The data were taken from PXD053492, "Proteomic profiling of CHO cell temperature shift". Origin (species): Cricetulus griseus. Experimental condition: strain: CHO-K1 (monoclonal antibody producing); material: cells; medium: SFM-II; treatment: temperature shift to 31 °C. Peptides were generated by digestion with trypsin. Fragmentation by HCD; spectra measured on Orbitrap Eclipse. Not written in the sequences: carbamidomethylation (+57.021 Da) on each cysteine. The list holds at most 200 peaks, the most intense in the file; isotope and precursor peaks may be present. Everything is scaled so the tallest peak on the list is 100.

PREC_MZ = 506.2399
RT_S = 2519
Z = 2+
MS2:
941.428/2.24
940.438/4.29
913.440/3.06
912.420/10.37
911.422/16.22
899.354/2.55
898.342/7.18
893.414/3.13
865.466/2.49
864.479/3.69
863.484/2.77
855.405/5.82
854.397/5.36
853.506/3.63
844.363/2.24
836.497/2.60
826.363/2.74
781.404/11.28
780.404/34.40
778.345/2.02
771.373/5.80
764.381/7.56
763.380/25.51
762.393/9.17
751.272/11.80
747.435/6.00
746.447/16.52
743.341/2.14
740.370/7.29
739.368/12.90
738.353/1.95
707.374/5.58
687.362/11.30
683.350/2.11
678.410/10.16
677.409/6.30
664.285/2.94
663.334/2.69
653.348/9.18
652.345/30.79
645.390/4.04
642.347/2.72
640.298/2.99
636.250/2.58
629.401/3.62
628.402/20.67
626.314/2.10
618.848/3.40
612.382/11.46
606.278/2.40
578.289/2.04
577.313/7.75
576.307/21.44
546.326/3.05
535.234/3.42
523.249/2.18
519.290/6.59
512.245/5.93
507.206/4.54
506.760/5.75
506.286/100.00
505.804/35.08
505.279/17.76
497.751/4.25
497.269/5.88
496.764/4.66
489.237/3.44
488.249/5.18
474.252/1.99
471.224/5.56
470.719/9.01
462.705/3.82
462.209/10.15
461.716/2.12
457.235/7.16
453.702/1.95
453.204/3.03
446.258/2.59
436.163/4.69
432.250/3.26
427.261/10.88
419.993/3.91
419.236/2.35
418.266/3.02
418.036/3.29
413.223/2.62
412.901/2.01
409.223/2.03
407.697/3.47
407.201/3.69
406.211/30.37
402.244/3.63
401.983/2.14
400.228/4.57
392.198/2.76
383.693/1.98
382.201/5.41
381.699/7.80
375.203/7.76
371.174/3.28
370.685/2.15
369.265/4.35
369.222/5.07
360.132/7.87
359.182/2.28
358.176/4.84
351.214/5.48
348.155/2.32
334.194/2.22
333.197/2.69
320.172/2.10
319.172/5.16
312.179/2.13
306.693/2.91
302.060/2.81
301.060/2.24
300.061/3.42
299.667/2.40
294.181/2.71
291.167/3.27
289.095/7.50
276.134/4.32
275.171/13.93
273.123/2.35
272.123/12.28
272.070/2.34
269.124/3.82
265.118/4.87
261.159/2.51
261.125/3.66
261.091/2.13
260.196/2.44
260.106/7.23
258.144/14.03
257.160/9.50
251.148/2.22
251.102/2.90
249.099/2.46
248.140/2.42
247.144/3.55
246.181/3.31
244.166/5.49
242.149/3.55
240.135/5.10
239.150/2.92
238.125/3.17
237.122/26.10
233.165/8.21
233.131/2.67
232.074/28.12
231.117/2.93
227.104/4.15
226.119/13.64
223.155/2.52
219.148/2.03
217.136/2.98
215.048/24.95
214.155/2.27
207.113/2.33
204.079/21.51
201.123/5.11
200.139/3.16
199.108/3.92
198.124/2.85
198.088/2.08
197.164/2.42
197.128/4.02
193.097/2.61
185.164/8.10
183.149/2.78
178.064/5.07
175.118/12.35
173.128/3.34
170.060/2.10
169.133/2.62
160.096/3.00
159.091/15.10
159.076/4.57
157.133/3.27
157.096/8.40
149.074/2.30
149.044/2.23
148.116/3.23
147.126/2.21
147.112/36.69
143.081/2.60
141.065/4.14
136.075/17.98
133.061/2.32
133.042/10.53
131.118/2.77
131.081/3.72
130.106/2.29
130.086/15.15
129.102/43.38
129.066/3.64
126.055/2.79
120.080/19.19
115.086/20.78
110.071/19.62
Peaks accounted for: 147.112 = y1+ +K; 275.171 = y2+ +Q; 406.211 = y3+ +M; 652.345 = y5+ +FV; 780.404 = y6+ +Q; 940.438 = y7+ +C; 470.719 = y7++; 232.074 = b2+ +AC; 360.132 = b3+ +Q; 129.102 = y1-H2O+; 130.086 = y1-NH3+; 257.160 = y2-H2O+; 258.144 = y2-NH3+; 488.249 = y4-NH3+; 763.380 = y6-NH3+; 462.209 = y7-NH3++; 204.079 = a2+; 375.203 = internal QFV; 436.163 = internal CQF; 535.234 = internal CQFV; 120.080 = immonium F; 133.042 = immonium C(cam); 130.106 = y1-H2O+ M+1; 148.116 = y1+ M+1; 471.224 = y7++ M+1; 653.348 = y5+ M+1; 764.381 = y6-NH3+ M+1; 781.404 = y6+ M+1
First choice: ACQFVMQK (prob. 99%)
Formula: C43H70N12O12S2 | Intensity explained: 30% | Bond coverage: 6 of 7 | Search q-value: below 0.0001 | Measured neutral mass: 1010.465 Da
Likely co-fragmented peptide: VGDYGSLSGR, charge 2, m/z 505.75; its peaks: 157.096 = b2+; 175.118 = y1+; 272.123 = b3+; 319.172 = y3+; 519.290 = y5+; 576.307 = y6+; 739.368 = y7+; 854.397 = y8+; 911.422 = y9+